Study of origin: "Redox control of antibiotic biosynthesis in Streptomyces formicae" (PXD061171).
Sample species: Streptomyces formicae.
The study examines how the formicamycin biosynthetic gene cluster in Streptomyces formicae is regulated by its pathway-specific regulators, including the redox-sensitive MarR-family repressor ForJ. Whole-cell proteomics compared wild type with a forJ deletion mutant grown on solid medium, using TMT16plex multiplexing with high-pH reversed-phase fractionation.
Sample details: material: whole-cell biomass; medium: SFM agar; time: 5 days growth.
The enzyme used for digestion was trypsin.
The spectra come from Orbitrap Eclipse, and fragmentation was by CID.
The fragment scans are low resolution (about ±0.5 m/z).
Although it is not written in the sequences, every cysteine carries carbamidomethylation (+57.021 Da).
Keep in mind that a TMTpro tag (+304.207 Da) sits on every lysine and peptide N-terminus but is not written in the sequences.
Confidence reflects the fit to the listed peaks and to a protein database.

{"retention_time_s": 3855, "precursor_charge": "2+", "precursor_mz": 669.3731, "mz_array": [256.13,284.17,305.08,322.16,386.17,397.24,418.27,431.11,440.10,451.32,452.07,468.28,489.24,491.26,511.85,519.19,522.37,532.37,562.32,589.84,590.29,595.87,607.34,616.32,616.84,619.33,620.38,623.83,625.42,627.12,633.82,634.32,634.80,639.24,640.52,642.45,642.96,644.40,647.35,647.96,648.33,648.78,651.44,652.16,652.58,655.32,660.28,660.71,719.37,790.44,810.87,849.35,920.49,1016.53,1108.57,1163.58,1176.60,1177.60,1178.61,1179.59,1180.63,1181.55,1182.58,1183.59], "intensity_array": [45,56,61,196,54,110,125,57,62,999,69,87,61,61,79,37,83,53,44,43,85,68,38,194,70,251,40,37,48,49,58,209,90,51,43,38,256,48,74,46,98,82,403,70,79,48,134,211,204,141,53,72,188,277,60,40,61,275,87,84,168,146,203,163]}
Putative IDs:
1. LATEAPEFR: 0.99
Modifications: only the fixed ones; Monoisotopic mass: 1336.7312 Da; Mass error: +0.4 ppm; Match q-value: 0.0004; From protein: NACHT N-terminal Helical domain-containing protein (KY5_0280, A0A291Q1D3); Position in protein: 212-220; Organism: Streptomyces formicae; Observed mass: 1336.732 Da
Peak labels: 322.16 is y2 | 451.32 is y3 | 619.33 is y5 | 849.35 is y7 | 920.49 is y8 | 418.27 is b1 | 489.24 is b2 | 590.29 is b3 | 719.37 is b4 | 790.44 is b5 | 1016.53 is b7 | 1163.58 is b8 | 305.08 is y2-NH3 | 562.32 is a3 | 660.28 is precursor-H2O++ | 620.38 is y5 iso1